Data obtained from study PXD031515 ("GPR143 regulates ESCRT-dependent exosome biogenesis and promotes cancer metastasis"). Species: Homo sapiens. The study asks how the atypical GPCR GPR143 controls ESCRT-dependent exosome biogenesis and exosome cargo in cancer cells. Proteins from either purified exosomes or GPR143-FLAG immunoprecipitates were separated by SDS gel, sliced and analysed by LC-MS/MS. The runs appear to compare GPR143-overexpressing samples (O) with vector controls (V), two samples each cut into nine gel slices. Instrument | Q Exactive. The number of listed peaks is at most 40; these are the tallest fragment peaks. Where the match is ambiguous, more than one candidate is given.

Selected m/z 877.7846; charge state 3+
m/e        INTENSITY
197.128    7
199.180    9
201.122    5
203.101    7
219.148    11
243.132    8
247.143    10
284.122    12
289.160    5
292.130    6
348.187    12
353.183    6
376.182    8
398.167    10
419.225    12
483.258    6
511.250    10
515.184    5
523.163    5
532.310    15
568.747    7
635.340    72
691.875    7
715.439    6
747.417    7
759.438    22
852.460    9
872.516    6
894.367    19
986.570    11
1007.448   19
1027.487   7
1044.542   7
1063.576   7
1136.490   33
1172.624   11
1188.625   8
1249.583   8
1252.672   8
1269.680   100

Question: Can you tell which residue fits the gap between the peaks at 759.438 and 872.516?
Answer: A residue mass of 113.084, that of leucine or isoleucine (L/I), matches the observed gap of 113.078.

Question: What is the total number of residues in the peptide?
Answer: 24 amino acid residues.

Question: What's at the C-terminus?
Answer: The residue is lysine (K).

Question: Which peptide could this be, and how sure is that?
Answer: {"FVEC[+57.0215]TEQLELLPGENINLLAGGSK": 0.99}

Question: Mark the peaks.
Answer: a2 = 219.148, int. LE = 243.132, b2 = 247.143, int. PGE = 284.122, y4 = 348.187, b3 = 376.182, int. PGEN = 398.167, y5 = 419.225, int. PGENI = 511.250, y6 = 532.310, y13^2+ = 635.340, y14^2+ = 691.875, y8 = 759.438, y9 = 872.516, b7 = 894.367, y10 = 986.570, b8 = 1007.448, b9 = 1136.490, y12 = 1172.624, b10 = 1249.583, y13 = 1269.680

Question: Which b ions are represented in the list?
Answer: b2, b3, b7, b8, b9 and b10.

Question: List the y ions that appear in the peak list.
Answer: y4, y5, y6, y8, y9, y10, y12, y13 and y14.